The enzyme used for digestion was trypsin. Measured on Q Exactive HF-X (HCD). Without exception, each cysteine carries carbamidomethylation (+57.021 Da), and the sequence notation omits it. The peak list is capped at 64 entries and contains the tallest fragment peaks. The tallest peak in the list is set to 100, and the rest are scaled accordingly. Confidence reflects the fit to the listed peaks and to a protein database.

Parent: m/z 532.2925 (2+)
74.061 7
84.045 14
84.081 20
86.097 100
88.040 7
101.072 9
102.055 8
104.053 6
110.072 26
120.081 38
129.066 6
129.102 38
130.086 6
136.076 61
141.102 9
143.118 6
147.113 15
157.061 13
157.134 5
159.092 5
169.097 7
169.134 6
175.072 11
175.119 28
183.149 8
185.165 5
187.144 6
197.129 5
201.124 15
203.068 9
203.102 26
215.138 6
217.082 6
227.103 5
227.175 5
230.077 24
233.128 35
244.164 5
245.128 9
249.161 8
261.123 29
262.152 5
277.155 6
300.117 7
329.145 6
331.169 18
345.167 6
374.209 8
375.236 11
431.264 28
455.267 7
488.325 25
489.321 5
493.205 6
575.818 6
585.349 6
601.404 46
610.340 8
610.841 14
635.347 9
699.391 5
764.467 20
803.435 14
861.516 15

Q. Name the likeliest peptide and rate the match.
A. SDPYLIISR, probability 0.99

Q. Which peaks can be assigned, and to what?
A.
Imm-L/I	86.097
Imm-D	88.040
Imm-Y	136.076
a2	175.072
y1	175.119
internal IS	201.124
b2	203.068
internal LI	227.175
internal PY-CO	233.128
y2-NH3	245.128
internal YL-CO	249.161
internal PY	261.123
y2	262.152
internal YL	277.155
b3	300.117
internal PYL	374.209
y3	375.236
y7++	431.264
y4	488.325
y5	601.404
y6	764.467
y7	861.516

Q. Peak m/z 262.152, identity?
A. m/z 262.152 is due to y2, that is, the last 2 residues (SR), charge 1+.

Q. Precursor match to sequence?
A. Theoretical m/z 532.2928; mass error -0.5 ppm.

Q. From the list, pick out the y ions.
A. y1, y2, y3, y4, y5, y6 and y7.